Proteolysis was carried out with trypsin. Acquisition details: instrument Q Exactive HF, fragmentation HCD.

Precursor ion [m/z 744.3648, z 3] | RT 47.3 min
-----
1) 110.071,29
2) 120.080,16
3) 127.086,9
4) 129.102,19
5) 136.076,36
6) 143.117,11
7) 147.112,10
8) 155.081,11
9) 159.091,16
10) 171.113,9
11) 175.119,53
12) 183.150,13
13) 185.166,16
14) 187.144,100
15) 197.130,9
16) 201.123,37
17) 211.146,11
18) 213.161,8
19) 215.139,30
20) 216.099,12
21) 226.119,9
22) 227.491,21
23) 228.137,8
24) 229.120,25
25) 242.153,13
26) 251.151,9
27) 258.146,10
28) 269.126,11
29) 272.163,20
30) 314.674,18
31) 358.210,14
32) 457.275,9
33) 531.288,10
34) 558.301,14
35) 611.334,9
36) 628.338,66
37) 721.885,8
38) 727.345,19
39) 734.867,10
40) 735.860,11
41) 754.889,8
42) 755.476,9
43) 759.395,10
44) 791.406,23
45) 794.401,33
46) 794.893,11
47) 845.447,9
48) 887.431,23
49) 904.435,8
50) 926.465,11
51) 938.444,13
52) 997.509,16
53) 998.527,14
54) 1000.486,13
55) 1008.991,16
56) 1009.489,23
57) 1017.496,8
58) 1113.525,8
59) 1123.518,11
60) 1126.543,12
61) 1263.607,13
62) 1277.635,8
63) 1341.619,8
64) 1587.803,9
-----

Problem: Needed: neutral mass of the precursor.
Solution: Subtract 1.00728 from the m/z and multiply the result by 3: 2230.073 Da.

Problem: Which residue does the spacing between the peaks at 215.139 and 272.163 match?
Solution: The spacing of 57.024 matches glycine (G), whose residue mass is 57.021.

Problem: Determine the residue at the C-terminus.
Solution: Arginine (R).

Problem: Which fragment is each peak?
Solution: y1 +R 175.119, y4 +WLH 611.334, y6 +WE 926.465, y7 +A 997.509, y8 +E 1126.543, y9 +H 1263.607, y12 +PIN 1587.803, y12^2 794.401, y14^2 +GE 887.431, y17^2 +GSV 1008.991, b2 +TL 215.139, b3 +G 272.163, y17-17^2 1000.486, b2-18 197.130, a2 187.144, internal LGS 258.146, immonium H 110.071, immonium W 159.091, y17^2 13C 1009.489

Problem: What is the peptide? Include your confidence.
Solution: TLGSVGEPINHEAWEWLHR (good)

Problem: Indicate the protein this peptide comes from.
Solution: Acetyl-coenzyme A synthetase (ACSS1, A4FUC5), residues 398 to 416 (shared; other genes: 1).

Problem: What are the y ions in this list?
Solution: y1, y4, y6, y7, y8, y9, y12, y14 and y17.